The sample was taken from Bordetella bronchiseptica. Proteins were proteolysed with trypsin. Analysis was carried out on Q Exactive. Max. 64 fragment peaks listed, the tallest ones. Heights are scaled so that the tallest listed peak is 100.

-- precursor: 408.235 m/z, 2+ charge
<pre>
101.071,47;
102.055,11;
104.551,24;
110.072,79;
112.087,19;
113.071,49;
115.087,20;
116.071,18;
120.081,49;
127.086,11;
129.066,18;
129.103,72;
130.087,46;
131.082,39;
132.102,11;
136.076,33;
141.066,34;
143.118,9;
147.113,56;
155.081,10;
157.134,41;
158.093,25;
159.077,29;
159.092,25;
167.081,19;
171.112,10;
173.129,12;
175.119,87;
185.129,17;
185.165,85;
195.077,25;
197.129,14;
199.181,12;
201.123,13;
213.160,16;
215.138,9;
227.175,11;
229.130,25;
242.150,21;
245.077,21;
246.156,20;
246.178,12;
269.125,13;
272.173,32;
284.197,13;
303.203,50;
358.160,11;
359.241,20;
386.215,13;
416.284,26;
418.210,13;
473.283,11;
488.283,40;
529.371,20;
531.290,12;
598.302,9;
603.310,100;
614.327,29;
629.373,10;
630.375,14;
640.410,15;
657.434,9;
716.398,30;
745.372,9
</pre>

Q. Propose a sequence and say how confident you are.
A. VLDEIAR
Chance of being right: 95%
Runners-up: none

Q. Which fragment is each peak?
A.
102.055 imm E
112.087 imm R-NH3
158.093 y_1-NH3
175.119 y_1
185.165 a_2
213.160 b_2
229.130 y_2-NH3
246.156 y_2
358.160 LDE internal
359.241 y_3
488.283 y_4
603.310 y_5
716.398 y_6
Likely also present: GTQLLGVK, 2+, precursor 408.25. Ions: y_1 147.113, b_2 159.077, y_3 303.203, y_4 416.284, y_5 529.371, y_6 657.434